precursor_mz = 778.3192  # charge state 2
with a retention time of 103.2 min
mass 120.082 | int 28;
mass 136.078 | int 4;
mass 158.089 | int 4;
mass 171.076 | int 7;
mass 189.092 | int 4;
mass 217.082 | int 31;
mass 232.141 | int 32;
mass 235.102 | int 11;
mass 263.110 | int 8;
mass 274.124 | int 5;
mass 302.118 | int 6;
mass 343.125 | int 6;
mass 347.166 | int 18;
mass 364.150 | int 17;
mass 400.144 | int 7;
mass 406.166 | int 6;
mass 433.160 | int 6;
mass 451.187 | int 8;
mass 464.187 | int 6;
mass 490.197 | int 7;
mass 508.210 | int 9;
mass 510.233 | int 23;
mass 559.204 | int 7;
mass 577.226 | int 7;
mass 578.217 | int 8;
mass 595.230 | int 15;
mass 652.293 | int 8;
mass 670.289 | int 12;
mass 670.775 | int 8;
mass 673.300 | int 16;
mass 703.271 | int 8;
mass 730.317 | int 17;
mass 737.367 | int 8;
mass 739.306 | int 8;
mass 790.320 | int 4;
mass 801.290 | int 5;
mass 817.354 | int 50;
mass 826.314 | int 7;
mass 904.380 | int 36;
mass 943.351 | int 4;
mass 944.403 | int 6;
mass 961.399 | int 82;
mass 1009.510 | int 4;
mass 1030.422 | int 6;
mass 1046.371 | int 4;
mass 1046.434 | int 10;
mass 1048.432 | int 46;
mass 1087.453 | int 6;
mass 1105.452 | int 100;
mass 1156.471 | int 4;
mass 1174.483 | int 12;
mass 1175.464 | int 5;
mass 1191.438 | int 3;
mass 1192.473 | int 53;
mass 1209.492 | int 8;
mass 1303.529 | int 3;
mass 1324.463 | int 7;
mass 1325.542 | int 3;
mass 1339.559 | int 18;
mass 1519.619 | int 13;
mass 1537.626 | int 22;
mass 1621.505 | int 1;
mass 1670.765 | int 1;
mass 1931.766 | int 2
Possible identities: {"TN[Deamidated]FSGSGSSGYYDGR": "fairly high, 95%"}
Molecular formula: C65H90N18O27 | Monoisotopic mass: 1554.6223 Da | Mass error: +1.0 ppm | Backbone bonds with an ion: 12 of 14 | Order not fixed by the main ion series: T1-N2, G14-R15
Ion assignments:
1105.452 → y11
961.399 → y9
1192.473 → y12
817.354 → y7
1048.432 → y10
904.380 → y8
232.141 → y2
217.082 → b2
120.082 → immonium F
510.233 → y4
1339.559 → y13
347.166 → y3
730.317 → y6
364.150 → b3
673.300 → y5
595.230 → b6
670.289 → y13^2
1174.483 → y12-H2O
508.210 → b5
1209.492 → b12
578.217 → b6-NH3
451.187 → b4
577.226 → b6-H2O
490.197 → b5-H2O
826.314 → b9
1030.422 → y10-H2O
1087.453 → y11-H2O
1175.464 → y12-NH3
136.078 → immonium Y
158.089 → y1-NH3
1191.438 → b12-H2O

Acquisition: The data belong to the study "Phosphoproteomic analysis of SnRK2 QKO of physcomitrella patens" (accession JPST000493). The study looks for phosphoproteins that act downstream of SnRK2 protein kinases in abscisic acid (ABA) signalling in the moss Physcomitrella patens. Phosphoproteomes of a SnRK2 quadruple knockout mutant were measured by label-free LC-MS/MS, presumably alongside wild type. Sample conditions: organism: Physcomitrella patens. The digestion used trypsin. The instrument used was TripleTOF 5600.